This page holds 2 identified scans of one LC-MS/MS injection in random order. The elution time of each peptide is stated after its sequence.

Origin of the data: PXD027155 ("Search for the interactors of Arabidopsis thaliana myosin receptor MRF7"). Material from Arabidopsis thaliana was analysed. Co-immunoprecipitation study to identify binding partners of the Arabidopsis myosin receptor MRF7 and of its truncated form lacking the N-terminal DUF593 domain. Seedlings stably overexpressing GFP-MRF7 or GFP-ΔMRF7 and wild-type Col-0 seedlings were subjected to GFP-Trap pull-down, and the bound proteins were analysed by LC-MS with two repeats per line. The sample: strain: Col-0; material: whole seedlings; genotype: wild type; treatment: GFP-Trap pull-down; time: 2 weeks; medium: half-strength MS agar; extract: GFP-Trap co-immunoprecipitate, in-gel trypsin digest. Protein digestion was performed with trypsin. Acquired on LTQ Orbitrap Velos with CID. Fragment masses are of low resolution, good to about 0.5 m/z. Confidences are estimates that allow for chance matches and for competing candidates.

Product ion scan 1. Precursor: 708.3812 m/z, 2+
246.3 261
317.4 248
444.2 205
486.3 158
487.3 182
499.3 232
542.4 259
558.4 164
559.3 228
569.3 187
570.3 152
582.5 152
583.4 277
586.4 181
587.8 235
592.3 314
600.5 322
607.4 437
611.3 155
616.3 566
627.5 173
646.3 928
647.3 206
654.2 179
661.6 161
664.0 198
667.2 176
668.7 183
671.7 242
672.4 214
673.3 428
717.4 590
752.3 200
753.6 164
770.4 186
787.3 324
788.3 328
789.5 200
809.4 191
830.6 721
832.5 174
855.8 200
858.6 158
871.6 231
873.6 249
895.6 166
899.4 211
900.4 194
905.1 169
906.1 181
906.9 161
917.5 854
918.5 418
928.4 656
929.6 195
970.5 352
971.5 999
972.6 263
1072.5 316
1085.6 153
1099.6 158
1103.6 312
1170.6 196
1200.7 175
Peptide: ALQE(+57.02)SLASELAAR
Probability: 90%
Marked peaks: [(246.3, "y2"), (499.3, "b4"), (558.4, "a5"), (559.3, "y5"), (569.3, "b5-NH3"), (586.4, "b5"), (616.3, "y11++"), (646.3, "y6"), (647.3, "y6 iso1"), (673.3, "y12++"), (717.4, "y7"), (770.4, "b7"), (830.6, "y8"), (917.5, "y9"), (918.5, "y9 iso1"), (1085.6, "y10-H2O"), (1099.6, "b10"), (1103.6, "y10"), (1170.6, "b11")]
RT (min): 80.4

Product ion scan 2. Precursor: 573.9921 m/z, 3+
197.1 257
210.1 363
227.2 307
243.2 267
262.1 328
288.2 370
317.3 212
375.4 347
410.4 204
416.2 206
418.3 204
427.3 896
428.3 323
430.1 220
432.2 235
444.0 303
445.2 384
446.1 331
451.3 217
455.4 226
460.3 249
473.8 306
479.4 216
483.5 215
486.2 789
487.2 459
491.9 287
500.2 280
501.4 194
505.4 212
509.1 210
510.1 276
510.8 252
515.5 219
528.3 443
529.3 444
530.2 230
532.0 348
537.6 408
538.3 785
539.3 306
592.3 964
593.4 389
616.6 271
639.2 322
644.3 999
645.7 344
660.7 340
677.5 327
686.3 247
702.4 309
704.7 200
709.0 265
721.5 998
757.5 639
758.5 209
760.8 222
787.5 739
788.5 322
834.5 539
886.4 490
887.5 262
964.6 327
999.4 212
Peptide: SLKDTVIELEFQGIK
Probability: 99%
Marked peaks: [(243.2, "y2-NH3"), (317.3, "y3"), (444.0, "b8++"), (445.2, "y4"), (500.2, "b9++"), (592.3, "y5"), (593.4, "y5 iso1"), (639.2, "y11++"), (644.3, "b6"), (702.4, "b12++"), (721.5, "y6"), (757.5, "b7"), (758.5, "b7 iso1"), (760.8, "y13++"), (787.5, "b14++"), (834.5, "y7"), (886.4, "b8"), (887.5, "b8 iso1"), (999.4, "b9")]
RT (min): 103.1